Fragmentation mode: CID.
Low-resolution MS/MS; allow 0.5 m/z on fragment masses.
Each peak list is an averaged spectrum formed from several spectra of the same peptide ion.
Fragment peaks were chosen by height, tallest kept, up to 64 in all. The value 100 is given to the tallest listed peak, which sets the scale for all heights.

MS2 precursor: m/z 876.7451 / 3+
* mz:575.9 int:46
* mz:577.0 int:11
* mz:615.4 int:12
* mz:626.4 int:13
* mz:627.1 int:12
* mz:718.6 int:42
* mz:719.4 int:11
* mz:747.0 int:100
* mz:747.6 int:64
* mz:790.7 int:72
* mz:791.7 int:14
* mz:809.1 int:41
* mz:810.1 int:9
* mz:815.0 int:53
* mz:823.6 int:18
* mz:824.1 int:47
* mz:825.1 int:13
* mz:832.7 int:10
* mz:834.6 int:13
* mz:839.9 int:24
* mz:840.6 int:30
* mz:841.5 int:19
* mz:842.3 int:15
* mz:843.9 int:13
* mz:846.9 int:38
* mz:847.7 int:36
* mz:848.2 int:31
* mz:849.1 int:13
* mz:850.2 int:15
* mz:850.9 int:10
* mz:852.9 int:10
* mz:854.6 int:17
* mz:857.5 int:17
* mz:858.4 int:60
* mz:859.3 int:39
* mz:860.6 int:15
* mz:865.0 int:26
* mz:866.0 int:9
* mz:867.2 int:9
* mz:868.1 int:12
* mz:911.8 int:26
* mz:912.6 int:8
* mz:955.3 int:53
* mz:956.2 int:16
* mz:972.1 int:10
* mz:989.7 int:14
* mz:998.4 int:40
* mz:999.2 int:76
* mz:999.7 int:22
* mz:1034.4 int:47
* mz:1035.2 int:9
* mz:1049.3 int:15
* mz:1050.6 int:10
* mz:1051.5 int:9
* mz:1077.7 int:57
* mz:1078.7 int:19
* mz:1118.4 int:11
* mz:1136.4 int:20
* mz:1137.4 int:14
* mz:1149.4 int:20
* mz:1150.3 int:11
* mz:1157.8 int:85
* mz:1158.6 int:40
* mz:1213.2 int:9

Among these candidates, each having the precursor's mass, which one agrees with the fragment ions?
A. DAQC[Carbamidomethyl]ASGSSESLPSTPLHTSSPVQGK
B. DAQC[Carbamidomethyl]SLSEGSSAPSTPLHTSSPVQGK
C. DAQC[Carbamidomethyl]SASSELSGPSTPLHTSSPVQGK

Option C, DAQC[Carbamidomethyl]SASSELSGPSTPLHTSSPVQGK.

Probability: 99%
What each peak is: 615.4 (y6), 575.9 (y11(2+)), 718.6 (y14(2+)), 747.0 (y15(2+)), 790.7 (y16(2+)), 846.9 (y17(2+)), 911.8 (y18(2+)), 955.3 (y19(2+)), 1034.4 (y21(2+)), 1077.7 (y22(2+)), 1157.8 (y23(2+)), 815.0 (y24(3+)), 1049.3 (b10), 1136.4 (b11), 1118.4 (b11-H2O), 998.4 (y20(2+) or b20-H2O(2+)), 1137.4 (b11+i)